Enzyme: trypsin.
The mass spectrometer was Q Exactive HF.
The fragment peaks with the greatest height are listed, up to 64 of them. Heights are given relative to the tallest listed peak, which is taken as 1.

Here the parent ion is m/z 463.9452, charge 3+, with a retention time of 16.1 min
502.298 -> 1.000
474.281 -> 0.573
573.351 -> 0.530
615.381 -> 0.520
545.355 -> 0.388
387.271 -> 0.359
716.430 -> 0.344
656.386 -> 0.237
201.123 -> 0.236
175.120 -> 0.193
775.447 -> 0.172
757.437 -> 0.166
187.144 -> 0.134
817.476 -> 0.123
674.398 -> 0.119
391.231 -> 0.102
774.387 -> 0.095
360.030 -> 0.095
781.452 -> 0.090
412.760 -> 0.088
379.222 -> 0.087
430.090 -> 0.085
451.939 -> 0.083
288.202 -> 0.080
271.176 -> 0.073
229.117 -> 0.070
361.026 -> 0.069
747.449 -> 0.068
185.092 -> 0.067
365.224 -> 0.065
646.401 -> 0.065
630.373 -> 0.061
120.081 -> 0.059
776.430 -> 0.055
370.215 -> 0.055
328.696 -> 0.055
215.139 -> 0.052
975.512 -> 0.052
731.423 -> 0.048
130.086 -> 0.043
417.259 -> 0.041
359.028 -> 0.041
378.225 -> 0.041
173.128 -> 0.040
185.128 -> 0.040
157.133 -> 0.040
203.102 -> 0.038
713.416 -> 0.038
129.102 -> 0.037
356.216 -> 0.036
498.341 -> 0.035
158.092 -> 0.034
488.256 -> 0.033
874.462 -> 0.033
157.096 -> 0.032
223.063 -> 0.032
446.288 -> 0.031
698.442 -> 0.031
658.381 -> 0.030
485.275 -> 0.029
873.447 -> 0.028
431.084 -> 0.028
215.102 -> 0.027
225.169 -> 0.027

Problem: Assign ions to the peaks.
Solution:
* 175.120 = y1 +R
* 288.202 = y2 +I
* 387.271 = y3 +V
* 502.298 = y4 +D
* 615.381 = y5 +L
* 716.430 = y6 +T
* 817.476 = y7 +T
* 417.259 = b3 +RLF
* 474.281 = b4 +G
* 573.351 = b5 +V
* 674.398 = b6 +T
* 775.447 = b7 +T
* 158.092 = y1-NH3
* 271.176 = y2-NH3
* 485.275 = y4-NH3
* 656.386 = b6-H2O
* 328.696 = b6-H2O++
* 757.437 = b7-H2O
* 379.222 = b7-H2O++
* 446.288 = a4
* 545.355 = a5
* 646.401 = a6
* 747.449 = a7
* 129.102 = int(GV-CO)
* 157.096 = int(GV)
* 173.128 = int(VT-CO)
* 185.092 = int(TT-H2O)
* 187.144 = int(TL-CO)
* 201.123 = int(VT)
* 203.102 = int(TT)
* 215.102 = int(DV)
* 215.139 = int(TL)
* 229.117 = int(LD)
* 120.081 = immonium F

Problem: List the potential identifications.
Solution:
  RLFGVTTLDVIR (99%)

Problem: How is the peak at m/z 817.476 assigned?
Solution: m/z 817.476 is labelled y7, which refers to the last 7 residues (TTLDVIR), charge 1+.

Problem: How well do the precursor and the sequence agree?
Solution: The m/z calculates to 463.9453, so the error is -0.2 ppm.

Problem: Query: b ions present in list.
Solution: b3, b4, b5, b6 and b7.

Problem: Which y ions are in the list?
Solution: y1, y2, y3, y4, y5, y6 and y7.